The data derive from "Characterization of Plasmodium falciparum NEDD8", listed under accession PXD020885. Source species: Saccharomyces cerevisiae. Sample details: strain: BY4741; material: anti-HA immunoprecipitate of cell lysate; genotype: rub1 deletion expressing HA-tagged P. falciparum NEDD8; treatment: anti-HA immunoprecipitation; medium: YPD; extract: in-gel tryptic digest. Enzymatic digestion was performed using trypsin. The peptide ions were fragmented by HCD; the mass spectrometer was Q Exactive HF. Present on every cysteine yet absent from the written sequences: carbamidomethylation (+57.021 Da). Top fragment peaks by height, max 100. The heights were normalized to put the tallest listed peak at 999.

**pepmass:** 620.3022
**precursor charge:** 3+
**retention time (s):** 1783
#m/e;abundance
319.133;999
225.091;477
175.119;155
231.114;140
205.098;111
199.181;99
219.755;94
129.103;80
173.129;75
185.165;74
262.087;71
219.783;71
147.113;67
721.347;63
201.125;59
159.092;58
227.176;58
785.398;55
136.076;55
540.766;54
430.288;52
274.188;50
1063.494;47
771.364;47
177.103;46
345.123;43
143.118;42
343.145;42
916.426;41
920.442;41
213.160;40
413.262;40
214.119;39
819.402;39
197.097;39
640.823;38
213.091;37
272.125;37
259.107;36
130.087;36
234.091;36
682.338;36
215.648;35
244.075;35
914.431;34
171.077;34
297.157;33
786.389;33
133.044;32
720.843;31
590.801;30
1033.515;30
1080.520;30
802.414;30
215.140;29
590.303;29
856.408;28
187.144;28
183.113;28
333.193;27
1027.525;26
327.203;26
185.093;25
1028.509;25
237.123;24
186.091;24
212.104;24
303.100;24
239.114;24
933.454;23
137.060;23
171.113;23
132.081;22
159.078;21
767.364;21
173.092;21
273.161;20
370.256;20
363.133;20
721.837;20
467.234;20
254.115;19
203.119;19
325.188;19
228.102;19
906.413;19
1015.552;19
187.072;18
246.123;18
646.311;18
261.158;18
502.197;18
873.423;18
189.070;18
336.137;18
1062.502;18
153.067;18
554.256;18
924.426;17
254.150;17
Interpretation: FGLTCTVFMGAEDVRR (prob. 0.99)
Modifications: only the fixed ones | Chemical formula: C80H127N23O24S2 | Mass error: -1.0 ppm | Share of listed intensity explained: 20% | Bond coverage: 12 of 15 | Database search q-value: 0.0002 | From protein: Tryptophan synthase (TRP5, P00931) | Residues: 423-438 | Order taken from the database: G10-E12, V14-R15
Labelled peaks: y1 175.119, y3 430.288, y3 2+ 215.648, y4 2+ 273.161, y7 802.414, y8 933.454, y8 2+ 467.234, y9 1080.520, y9 2+ 540.766, y10 2+ 590.303, y11 2+ 640.823, y12 2+ 720.843, y13 2+ 771.364, y15 2+ 856.408, b2 205.098, y3-NH3 413.262, y7-NH3 785.398, y8-NH3 916.426, y9-H2O 1062.502, y9-NH3 1063.494, y14-NH3 2+ 819.402, a2 177.103, imm(C(cam)) 133.044, y10 2+ 13C 590.801